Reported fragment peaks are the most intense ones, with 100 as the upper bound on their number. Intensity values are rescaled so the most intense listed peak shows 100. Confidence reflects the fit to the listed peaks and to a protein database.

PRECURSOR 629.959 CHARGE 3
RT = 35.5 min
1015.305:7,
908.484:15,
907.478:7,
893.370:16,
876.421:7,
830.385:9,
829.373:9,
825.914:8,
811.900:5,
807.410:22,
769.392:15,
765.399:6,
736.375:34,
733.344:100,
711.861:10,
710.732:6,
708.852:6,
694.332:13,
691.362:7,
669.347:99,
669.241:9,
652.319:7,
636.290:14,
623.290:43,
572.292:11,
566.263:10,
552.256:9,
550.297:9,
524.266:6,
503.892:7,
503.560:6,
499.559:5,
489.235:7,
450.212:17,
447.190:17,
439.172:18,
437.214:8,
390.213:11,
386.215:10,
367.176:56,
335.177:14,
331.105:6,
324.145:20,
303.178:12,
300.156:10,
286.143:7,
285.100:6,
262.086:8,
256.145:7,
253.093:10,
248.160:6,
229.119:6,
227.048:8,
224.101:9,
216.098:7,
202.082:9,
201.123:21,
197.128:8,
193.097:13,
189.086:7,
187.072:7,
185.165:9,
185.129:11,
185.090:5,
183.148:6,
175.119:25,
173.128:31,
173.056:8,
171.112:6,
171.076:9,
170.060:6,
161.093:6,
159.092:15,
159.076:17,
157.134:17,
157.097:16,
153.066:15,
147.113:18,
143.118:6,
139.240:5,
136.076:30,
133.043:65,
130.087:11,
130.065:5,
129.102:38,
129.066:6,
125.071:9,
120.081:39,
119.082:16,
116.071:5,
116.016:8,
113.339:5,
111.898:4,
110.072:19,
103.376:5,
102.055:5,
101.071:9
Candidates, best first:
1. WHDIAIASTC[Carbamidomethyl]PWM[Oxidation]QR (confident)
Modifications: carbamidomethylation on C10 and oxidation on M13 | Matched intensity: 48% | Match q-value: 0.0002 | Protein match: Protein AMBP (LOC100136563, A0A1S3LTN7) | Protein positions: 43-57 | Observed mass: 1886.855 Da | Stretches of unproven order: W1-H2, S8-T9
Matched peaks: 175.12 [y1 +R] | 303.18 [y2 +Q] | 450.21 [y3 +M[Oxidation]] | 636.29 [y4 +W] | 733.34 [y5 +P] | 367.18 [y5++] | 893.37 [y6 +C[Carbamidomethyl]] | 447.19 [y6++] | 324.15 [b2 +WH] | 439.17 [b3 +D] | 552.26 [b4 +I] | 623.29 [b5 +A] | 736.38 [b6 +I] | 807.41 [b7 +A] | 386.22 [y3-CH4SO] | 572.29 [y4-CH4SO] | 669.35 [y5-CH4SO] | 335.18 [y5-CH4SO++] | 829.37 [y6-CH4SO] | 300.16 [int(DIA)] | 437.21 [int(HDIA)] | 101.07 [imm(Q)] | 110.07 [imm(H)] | 133.04 [imm(C(cam))] | 159.09 [imm(W)]

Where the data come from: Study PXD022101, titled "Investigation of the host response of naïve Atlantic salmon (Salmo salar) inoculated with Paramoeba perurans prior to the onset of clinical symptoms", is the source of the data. The sample is from Salmo salar. Recorded for this sample: material: blood serum. The protease here was trypsin. Precursors were fragmented using HCD; instrument: Q Exactive.